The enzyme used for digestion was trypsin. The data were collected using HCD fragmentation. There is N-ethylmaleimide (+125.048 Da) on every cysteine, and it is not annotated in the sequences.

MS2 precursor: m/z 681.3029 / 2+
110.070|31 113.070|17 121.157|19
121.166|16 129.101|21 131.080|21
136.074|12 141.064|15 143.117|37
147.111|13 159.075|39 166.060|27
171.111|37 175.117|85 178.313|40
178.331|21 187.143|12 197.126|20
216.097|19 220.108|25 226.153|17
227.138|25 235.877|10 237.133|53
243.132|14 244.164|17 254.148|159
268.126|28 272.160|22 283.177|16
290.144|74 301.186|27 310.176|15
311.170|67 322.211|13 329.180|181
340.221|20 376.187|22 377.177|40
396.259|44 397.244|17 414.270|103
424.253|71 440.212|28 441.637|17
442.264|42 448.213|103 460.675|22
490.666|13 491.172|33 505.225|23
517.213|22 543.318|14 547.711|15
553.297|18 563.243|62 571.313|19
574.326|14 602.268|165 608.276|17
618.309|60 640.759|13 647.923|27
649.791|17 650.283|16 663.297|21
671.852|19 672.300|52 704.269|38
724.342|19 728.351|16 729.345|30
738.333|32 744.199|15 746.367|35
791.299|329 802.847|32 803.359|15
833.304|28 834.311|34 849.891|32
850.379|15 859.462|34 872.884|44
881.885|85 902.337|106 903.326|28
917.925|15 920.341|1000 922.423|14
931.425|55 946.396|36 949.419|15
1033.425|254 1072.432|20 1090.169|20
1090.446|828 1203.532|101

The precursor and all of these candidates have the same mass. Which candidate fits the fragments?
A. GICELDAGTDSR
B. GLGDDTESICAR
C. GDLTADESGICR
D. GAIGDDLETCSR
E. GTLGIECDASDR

Which one? E, GTLGIECDASDR.

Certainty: 0.99
Peak identities:
y1: 175.117
y2: 290.144
y3: 377.177
y4: 448.213
y5: 563.243
y6: 791.299
y7: 920.341
y7++: 460.675
y8: 1033.425
y8++: 517.213
y9: 1090.446
y10: 1203.532
y10++: 602.268
b2: 159.075
b3: 272.160
b4: 329.180
b5: 442.264
b6: 571.313
y7-H2O: 902.337
y7-NH3: 903.326
y9-H2O: 1072.432
b2-H2O: 141.064
b3-H2O: 254.148
b4-H2O: 311.170
b5-H2O: 424.253
b6-H2O: 553.297
a2: 131.080
a3: 244.164
a4: 301.186
a5: 414.270
parent-H2O++: 672.300
int. LG-CO: 143.117
int. LG: 171.111
int. IE: 243.132